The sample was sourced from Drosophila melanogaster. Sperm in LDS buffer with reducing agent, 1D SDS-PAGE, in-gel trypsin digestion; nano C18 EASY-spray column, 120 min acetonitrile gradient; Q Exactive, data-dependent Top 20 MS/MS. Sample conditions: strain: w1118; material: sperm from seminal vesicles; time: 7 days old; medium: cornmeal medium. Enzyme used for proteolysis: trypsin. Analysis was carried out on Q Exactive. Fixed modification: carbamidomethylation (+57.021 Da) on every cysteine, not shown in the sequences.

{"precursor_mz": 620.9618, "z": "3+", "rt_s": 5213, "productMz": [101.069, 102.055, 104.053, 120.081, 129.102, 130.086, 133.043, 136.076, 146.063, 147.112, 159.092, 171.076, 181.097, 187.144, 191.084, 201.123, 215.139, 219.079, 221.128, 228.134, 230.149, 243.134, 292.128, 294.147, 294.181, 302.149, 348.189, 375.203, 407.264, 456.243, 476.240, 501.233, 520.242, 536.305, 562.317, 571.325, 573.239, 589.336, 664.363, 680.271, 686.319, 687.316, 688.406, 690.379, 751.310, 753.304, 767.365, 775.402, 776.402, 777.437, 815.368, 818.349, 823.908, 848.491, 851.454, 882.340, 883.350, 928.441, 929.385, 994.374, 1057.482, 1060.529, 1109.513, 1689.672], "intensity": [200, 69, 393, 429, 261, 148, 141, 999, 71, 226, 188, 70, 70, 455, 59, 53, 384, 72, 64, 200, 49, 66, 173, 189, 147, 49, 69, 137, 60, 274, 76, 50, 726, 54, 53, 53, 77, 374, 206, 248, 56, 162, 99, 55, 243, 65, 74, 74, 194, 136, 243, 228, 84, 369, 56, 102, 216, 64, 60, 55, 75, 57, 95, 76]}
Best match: TLVQFVYQMACPEM[Oxidation]K (confident, 99%)
Monoisotopic mass: 1859.8620 Da
Error: +0.8 ppm
Explained intensity: 65%
Organism: Drosophila melanogaster
Neutral mass: 1859.864 Da
Order not fixed by the main ion series: T1-L2, V3-F5, P12-E13
Explained peaks: {"imm E": 102.055, "imm M": 104.053, "imm F": 120.081, "y1-H2O": 129.102, "y1-NH3": 130.086, "imm C(cam)": 133.043, "imm Y": 136.076, "y1": 147.112, "a2": 187.144, "b2": 215.139, "VQ internal": 228.134, "y2-CH4SO": 230.149, "YQ internal": 292.128, "y2": 294.147, "VQF internal": 375.203, "y4-CH4SO": 456.243, "y4": 520.242, "b5-H2O": 571.325, "b5": 589.336, "y5": 680.271, "b6": 688.406, "y6": 751.310, "y13-NH3++": 815.368, "y7-CH4SO": 818.349, "b7": 851.454, "y7": 882.340}